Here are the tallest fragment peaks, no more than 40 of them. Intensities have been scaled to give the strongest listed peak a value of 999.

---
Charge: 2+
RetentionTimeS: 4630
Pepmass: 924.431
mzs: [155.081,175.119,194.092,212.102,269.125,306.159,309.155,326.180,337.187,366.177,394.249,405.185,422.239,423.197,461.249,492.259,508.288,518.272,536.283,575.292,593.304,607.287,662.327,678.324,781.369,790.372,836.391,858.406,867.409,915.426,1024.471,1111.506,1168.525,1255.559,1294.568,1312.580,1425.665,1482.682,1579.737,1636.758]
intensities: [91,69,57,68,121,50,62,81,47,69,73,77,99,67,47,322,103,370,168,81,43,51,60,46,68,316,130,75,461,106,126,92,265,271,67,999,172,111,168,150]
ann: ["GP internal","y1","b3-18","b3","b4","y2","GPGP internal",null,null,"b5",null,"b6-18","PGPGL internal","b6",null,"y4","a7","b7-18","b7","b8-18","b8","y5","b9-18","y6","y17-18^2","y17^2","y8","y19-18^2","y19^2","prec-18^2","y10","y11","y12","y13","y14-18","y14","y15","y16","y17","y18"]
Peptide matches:
* GGPGPGLGSGSTSGTADSVMR | 99%
Modifications: none
Formula: C73H122N24O30S
Intensity explained: 96%
Bonds covered: 16 of 20
Protein: Microtubule associated protein 6 (MAP6, A0A5F8AFI8)
Protein positions: 103-123
Organism: Macaca mulatta
Precursor neutral mass: 1846.847 Da

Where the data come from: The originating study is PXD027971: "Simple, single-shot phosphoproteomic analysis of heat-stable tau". Species in the dataset: Macaca mulatta and Rattus norvegicus. Sample details: material: dorsolateral prefrontal cortex; time: 28.6 years of age; age group: aged; extract: heat-stable fraction, total lysate (unenriched). Digestion of the proteins employed trypsin. Acquired on Q Exactive.